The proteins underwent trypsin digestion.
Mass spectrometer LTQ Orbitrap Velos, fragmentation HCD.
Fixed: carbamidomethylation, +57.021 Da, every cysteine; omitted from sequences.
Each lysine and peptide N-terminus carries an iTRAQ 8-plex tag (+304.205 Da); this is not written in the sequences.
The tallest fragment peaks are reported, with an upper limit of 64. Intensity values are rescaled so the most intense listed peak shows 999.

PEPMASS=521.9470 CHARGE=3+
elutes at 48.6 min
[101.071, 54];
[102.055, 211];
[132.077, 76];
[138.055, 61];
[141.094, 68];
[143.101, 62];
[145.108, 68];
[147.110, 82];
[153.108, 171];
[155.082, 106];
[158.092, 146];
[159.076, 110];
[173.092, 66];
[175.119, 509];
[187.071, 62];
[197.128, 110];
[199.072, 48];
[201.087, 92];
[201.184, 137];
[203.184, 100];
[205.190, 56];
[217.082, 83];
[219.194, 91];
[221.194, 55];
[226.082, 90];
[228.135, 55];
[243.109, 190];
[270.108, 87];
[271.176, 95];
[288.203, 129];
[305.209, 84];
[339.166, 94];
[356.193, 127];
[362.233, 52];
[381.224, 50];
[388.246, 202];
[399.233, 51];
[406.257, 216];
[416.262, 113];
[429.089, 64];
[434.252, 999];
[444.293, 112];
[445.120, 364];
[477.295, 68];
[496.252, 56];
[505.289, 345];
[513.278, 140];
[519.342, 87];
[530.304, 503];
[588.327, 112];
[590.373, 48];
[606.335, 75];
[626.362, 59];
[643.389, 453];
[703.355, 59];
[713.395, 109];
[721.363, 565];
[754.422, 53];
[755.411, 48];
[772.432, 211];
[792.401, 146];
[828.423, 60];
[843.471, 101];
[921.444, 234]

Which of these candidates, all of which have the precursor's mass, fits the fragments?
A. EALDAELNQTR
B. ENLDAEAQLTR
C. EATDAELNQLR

Answer: C (EATDAELNQLR). Matches among the b and y ions: 3 for A, 3 for B and 13 for C.

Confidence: high
Assigned peaks:
imm. Q: 101.071
imm. E: 102.055
int AT-H2O: 155.082
y1-NH3: 158.092
int DA-CO: 159.076
int AT: 173.092
y1: 175.119
int DA: 187.071
int TD-H2O: 199.072
int AE: 201.087
int TD: 217.082
int LN: 228.135
int NQ: 243.109
y2-NH3: 271.176
y2: 288.203
intact tag: 305.209
int LNQ: 356.193
y3-NH3: 399.233
a1: 406.257
y3: 416.262
b1: 434.252
a2: 477.295
b2: 505.289
y4-NH3: 513.278
y4: 530.304
b3-H2O: 588.327
b3: 606.335
y5-NH3: 626.362
y5: 643.389
b4-H2O: 703.355
b4: 721.363
y6-H2O: 754.422
y6-NH3: 755.411
y6: 772.432
b5: 792.401
y7: 843.471
b6: 921.444